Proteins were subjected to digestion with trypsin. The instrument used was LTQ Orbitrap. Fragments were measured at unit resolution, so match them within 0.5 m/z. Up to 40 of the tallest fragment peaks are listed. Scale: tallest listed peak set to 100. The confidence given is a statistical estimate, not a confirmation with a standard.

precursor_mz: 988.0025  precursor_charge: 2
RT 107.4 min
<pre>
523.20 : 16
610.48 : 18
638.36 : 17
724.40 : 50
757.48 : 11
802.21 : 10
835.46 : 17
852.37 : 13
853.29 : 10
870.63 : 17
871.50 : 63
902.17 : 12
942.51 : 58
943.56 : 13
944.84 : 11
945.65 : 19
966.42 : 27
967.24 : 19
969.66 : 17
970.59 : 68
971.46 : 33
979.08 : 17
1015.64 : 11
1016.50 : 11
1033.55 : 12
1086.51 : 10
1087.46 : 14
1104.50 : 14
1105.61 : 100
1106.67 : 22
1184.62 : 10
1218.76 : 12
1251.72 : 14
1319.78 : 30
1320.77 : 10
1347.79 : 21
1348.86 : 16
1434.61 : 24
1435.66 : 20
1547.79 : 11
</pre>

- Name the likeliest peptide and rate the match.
  QWLIDTLYAFNSGAVDR[+6.0201] (confidence 0.99)

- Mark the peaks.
  610.48 (y6); 638.36 (b5-18); 724.40 (y7); 757.48 (b6); 870.63 (b7); 871.50 (y8); 942.51 (y9); 943.56 (y9+i); 979.08 (prec-18(2+)); 1015.64 (b8-18); 1033.55 (b8); 1104.50 (b9); 1105.61 (y10); 1106.67 (y10+i); 1218.76 (y11); 1251.72 (b10); 1319.78 (y12); 1320.77 (y12+i); 1347.79 (b11-18); 1348.86 (b11-18+i); 1434.61 (y13); 1435.66 (y13+i); 1547.79 (y14)

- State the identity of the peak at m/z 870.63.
  It is b7 at m/z 870.63: the first 7 residues (QWLIDTL), charge 1+.

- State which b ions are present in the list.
  b6, b7, b8, b9 and b10.

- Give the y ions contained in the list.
  y6, y7, y8, y9, y10, y11, y12, y13 and y14.

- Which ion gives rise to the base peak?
  Ion: y10. m/z: 1105.61. Corresponds to the last 10 residues (YAFNSGAVDR), charge 1+.